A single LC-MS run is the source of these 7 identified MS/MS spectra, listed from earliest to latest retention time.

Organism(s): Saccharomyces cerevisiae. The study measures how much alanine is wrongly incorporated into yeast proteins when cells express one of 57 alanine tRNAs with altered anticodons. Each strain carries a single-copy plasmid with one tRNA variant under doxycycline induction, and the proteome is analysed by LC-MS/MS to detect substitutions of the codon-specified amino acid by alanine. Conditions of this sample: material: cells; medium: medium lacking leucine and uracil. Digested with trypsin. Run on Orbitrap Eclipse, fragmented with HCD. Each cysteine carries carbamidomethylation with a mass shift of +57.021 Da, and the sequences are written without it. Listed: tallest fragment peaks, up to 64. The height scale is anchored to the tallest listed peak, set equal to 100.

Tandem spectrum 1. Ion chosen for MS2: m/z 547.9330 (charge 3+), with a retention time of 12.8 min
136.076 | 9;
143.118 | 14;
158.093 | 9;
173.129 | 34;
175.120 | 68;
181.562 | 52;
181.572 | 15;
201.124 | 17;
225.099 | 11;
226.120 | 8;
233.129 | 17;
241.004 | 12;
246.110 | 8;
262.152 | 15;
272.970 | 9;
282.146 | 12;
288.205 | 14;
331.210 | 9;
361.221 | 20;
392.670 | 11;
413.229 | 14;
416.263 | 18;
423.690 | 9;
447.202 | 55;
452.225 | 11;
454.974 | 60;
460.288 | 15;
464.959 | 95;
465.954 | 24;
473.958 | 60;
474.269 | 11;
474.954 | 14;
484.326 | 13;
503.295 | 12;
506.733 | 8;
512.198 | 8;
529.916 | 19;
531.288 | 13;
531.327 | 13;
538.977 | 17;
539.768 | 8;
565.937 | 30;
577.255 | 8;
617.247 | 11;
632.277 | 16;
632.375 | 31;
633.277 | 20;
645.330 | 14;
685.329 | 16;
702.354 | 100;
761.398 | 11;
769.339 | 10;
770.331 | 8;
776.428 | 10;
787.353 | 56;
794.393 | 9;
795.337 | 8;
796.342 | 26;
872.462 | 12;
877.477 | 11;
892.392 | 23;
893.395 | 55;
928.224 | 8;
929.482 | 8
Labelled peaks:
- y1+ +R, 175.12
- y2+ +I, 288.21
- y3+ +Q, 416.26
- y4+ +D, 531.29
- y5+ +N, 645.33
- y6+ +G, 702.35
- y7+ +K[+42.0106], 872.46
- y8+ +G, 929.48
- b5+, 452.23
- b8+ +CTG, 770.33
- y1-NH3+, 158.09
- y6-NH3+, 685.33
- a2+, 143.12
Peptide: AVSHGCTGK[+42.0106]GNDQIR
Confidence: 99%

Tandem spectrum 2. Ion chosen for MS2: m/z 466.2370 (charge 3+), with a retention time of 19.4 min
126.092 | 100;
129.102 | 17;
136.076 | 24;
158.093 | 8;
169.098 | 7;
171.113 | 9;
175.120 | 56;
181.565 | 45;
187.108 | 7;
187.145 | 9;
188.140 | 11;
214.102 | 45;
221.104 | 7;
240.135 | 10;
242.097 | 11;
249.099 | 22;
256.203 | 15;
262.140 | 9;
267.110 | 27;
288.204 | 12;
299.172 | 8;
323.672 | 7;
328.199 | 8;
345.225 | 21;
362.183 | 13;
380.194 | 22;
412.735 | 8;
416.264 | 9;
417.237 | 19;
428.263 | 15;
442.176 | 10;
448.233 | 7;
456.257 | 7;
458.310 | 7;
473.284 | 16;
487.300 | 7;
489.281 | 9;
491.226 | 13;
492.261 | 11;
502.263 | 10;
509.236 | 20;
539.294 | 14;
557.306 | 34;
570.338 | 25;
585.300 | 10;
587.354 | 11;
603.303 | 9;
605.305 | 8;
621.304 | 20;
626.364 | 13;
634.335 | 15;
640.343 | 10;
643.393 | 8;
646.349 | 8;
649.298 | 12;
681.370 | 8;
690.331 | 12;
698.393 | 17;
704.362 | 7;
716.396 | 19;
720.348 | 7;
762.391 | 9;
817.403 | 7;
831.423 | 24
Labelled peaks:
- y1+ +R, 175.12
- y2+ +K[+42.0106], 345.23
- y3+ +M[+15.9949], 492.26
- y4+ +E, 621.30
- y9++, 634.34
- b2+ +EH, 267.11
- b3+ +I, 380.19
- b4+ +E, 509.24
- y1-NH3+, 158.09
- y2-NH3+, 328.20
- y3-CH4SO+, 428.26
- y4-CH4SO+, 557.31
- b2-H2O+, 249.10
- b3-H2O+, 362.18
- b4-H2O+, 491.23
- immonium K(ac)-NH3, 126.09
Peptide: EHIEPK[+42.0106]EM[+15.9949]K[+42.0106]R
Confidence: 90%

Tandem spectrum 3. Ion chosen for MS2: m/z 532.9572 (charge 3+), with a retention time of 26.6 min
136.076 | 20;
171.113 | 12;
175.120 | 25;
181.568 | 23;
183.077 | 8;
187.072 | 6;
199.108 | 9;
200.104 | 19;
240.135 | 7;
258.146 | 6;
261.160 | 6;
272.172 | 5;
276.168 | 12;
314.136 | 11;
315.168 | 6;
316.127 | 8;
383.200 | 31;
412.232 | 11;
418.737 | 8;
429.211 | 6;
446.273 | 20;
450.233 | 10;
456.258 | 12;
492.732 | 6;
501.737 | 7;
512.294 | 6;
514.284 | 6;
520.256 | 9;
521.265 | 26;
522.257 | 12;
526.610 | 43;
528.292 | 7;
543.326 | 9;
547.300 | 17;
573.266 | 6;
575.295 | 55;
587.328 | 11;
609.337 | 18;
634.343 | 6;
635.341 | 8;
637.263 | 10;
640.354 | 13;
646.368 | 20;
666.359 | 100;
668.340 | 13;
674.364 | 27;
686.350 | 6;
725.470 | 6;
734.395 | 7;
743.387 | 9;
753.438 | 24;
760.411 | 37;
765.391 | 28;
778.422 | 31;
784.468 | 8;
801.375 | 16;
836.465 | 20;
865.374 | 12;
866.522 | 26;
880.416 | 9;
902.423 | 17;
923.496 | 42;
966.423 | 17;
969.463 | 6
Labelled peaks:
- y1+ +R, 175.12
- y2+ +T, 276.17
- y3+ +K[+42.0106], 446.27
- y4+ +Y, 609.34
- y5+ +G, 666.36
- y6+ +K[+42.0106], 836.47
- y6++, 418.74
- y7+ +S, 923.50
- b4+, 412.23
- b5+ +Y, 575.30
- b6+ +V, 674.36
- b7-H2O+, 743.39
- a5+, 547.30
- a6+, 646.37
- internal SK[+42.0106]G, 315.17
- immonium Y, 136.08
Peptide: RPASYVSK[+42.0106]GYK[+42.0106]TR
Confidence: 90%

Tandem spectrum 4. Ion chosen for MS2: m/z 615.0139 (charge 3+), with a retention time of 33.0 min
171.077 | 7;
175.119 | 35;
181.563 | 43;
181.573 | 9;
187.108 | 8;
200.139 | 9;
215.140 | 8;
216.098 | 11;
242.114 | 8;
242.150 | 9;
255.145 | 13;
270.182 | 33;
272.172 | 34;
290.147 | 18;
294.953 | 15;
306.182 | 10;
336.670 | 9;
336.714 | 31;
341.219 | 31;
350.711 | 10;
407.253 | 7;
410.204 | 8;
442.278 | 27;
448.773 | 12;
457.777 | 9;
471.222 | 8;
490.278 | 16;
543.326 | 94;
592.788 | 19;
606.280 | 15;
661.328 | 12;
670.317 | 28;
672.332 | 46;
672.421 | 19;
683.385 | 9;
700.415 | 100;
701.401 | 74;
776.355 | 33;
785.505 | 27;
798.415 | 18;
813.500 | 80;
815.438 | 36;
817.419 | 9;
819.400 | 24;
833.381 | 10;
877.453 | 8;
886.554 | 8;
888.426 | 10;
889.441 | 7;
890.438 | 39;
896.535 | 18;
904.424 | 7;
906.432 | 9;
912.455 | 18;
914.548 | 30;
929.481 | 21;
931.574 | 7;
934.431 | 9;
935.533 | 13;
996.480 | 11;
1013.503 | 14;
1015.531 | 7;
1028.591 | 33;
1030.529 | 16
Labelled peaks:
- y1+ +R, 175.12
- y2+ +P, 272.17
- y3+ +K[+42.0106], 442.28
- y4+ +T, 543.33
- y6+ +SA, 701.40
- y7+ +N, 815.44
- y8+ +N, 929.48
- y9+ +T, 1030.53
- b3+ +K[+42.0106]YR, 490.28
- b5+ +PI, 700.42
- b5++, 350.71
- b6+ +I, 813.50
- b6++, 407.25
- b7+ +T, 914.55
- b7++, 457.78
- b8+ +N, 1028.59
- y2-NH3+, 255.15
- y7-NH3+, 798.42
- y8-NH3+, 912.46
- y9-NH3+, 1013.50
- b5-NH3+, 683.39
- b7-H2O+, 896.54
- b7-H2O++, 448.77
- a2+, 306.18
- a5+, 672.42
- a6+, 785.51
- a7+, 886.55
- internal IT, 215.14
- internal TN, 216.10
Peptide: K[+42.0106]YRPIITNNSATK[+42.0106]PR
Confidence: 90%

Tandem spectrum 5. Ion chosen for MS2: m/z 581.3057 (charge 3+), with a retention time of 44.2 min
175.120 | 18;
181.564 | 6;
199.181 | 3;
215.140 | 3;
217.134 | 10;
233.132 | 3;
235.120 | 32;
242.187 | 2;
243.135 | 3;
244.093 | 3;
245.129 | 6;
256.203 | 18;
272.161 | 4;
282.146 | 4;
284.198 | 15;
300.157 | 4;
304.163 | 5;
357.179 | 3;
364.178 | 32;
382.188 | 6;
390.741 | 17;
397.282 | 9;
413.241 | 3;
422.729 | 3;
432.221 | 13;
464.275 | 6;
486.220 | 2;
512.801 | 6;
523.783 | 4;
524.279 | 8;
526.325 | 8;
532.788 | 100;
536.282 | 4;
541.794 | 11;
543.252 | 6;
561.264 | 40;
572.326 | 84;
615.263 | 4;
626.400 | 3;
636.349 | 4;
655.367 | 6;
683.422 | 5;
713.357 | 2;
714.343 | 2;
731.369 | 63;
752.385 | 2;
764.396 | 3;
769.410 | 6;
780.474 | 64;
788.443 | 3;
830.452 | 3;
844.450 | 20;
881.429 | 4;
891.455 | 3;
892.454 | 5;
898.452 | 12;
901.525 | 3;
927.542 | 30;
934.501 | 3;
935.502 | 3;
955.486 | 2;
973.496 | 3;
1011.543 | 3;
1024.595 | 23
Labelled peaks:
- y1+ +R, 175.12
- y2+ +E, 304.16
- y3+ +Q, 432.22
- y4+ +E, 561.26
- y5+ +K[+42.0106], 731.37
- y6+ +L, 844.45
- y6++, 422.73
- y7+ +E, 973.50
- b2+ +K[+42.0106]I, 284.20
- b3+ +L, 397.28
- b4+ +E, 526.33
- b5+ +E, 655.37
- b6+ +N, 769.41
- b7+ +E, 898.45
- b8+ +L, 1011.54
- y4-H2O+, 543.25
- y5-H2O+, 713.36
- y5-NH3+, 714.34
- y7-H2O+, 955.49
- b6-NH3+, 752.39
- b7-NH3+, 881.43
- a2+, 256.20
- internal NEL, 357.18
- internal ELK[+42.0106], 413.24
- internal LEEN, 486.22
Peptide: K[+42.0106]ILEENELK[+42.0106]EQER
Confidence: 90%

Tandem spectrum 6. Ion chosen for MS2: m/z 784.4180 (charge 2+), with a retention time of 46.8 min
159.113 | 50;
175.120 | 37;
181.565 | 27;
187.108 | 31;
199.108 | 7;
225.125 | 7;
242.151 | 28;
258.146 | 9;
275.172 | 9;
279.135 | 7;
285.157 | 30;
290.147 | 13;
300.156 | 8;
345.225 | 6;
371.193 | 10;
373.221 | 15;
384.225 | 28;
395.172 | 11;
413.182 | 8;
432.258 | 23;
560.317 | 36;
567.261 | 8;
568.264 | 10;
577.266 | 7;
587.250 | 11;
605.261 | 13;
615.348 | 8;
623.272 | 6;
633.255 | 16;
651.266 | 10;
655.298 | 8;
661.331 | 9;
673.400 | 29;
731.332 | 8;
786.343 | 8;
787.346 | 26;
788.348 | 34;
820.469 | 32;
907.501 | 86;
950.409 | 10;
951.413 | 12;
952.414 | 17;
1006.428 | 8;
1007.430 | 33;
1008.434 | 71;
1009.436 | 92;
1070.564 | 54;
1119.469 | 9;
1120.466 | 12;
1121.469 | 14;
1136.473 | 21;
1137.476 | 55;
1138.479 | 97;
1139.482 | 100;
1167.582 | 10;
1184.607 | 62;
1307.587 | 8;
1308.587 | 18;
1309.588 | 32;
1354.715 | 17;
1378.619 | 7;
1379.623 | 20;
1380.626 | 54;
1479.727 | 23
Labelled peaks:
- y1+ +R, 175.12
- y2+ +K[+42.0106], 345.23
- y3+ +S, 432.26
- y4+ +Q, 560.32
- y5+ +I, 673.40
- y6+ +F, 820.47
- y7+ +S, 907.50
- y8+ +Y, 1070.56
- y9+ +N, 1184.61
- y10+ +K[+42.0106], 1354.72
- b3+ +VNK[+42.0106], 384.23
- b5+ +NY, 661.33
- y9-NH3+, 1167.58
- b6-NH3+, 731.33
Peptide: VNK[+42.0106]NYSFIQSK[+42.0106]R
Confidence: 90%

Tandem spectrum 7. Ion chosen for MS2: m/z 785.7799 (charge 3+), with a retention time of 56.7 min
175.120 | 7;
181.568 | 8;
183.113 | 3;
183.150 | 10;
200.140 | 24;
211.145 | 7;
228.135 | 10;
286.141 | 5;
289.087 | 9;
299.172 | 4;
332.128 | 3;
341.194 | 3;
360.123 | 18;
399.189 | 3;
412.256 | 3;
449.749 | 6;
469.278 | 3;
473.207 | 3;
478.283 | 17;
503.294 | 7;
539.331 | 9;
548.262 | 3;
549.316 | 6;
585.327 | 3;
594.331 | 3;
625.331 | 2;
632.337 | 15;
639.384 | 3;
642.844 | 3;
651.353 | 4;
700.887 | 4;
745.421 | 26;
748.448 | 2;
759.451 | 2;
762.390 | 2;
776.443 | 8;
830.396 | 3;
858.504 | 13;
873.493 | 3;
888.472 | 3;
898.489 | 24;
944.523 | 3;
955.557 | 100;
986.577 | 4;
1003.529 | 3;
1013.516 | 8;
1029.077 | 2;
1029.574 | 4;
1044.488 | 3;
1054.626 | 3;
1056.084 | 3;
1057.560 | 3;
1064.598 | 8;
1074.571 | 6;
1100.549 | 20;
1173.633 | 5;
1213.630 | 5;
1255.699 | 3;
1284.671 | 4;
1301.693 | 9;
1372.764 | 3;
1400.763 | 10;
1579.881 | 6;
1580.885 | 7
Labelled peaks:
- y1+ +R, 175.12
- y4+ +TQV, 503.29
- y5+ +E, 632.34
- y6+ +I, 745.42
- y7+ +L, 858.50
- y8+ +P, 955.56
- y8++, 478.28
- y9+ +V, 1054.63
- y11+ +SN, 1255.70
- y14+ +PIN, 1579.88
- y17++ +K[+42.0106]K[+42.0106]H, 1029.08
- y18++ +A, 1064.60
- b2+ +NL, 228.14
- b3+ +A, 299.17
- b4+ +K[+42.0106], 469.28
- b5+ +K[+42.0106], 639.38
- b6+ +H, 776.44
- b7+ +P, 873.49
- b8+ +I, 986.58
- b10++ +NS, 594.33
- b11+ +N, 1301.69
- b11++, 651.35
- b12+ +V, 1400.76
- b12++, 700.89
- y18-NH3++, 1056.08
- b10-H2O++, 585.33
- b11-NH3+, 1284.67
- b11-NH3++, 642.84
- a2+, 200.14
- a6+, 748.45
- a12+, 1372.76
- internal PI-CO, 183.15
- internal PI, 211.15
- internal AK[+42.0106]K[+42.0106], 412.26
- internal AK[+42.0106]K[+42.0106]H, 549.32
- internal PINSNV, 625.33
- y17++ iso1, 1029.57
- y14+ iso1, 1580.89
Peptide: NLAK[+42.0106]K[+42.0106]HPINSNVPLIETQVR
Confidence: 90%